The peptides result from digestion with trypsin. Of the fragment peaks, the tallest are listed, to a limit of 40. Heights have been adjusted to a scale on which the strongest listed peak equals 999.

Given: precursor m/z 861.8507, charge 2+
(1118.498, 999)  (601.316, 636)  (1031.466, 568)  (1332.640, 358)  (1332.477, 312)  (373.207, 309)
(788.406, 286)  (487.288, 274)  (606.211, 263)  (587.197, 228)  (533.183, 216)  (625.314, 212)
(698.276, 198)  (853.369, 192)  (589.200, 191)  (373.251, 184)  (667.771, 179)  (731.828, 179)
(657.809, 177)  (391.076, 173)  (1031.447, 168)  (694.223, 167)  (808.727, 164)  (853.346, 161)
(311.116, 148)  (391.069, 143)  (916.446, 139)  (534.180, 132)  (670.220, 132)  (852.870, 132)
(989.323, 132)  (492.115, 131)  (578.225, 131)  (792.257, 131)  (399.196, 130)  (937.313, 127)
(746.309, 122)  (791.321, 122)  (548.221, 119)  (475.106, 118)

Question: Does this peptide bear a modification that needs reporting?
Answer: Yes, as follows: phosphorylation on Y1 and oxidation on M2.

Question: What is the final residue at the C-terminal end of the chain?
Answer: Lysine (K).

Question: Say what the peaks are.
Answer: {"373.21": "y3", "391.07": "b2", "492.12": "b3", "587.20": "b4-H2O", "601.32": "y5", "657.81": "y11-H2O++", "731.83": "y12-NH3++", "853.35": "precursor-NH3++", "916.45": "y7", "1031.47": "y8", "1118.50": "y9", "1332.48": "b10-H2O", "1332.64": "y11"}

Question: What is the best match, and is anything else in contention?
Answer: Y(+79.97)M(+15.99)TISDEWDIPEK
How sure: confident
Close rivals: n/a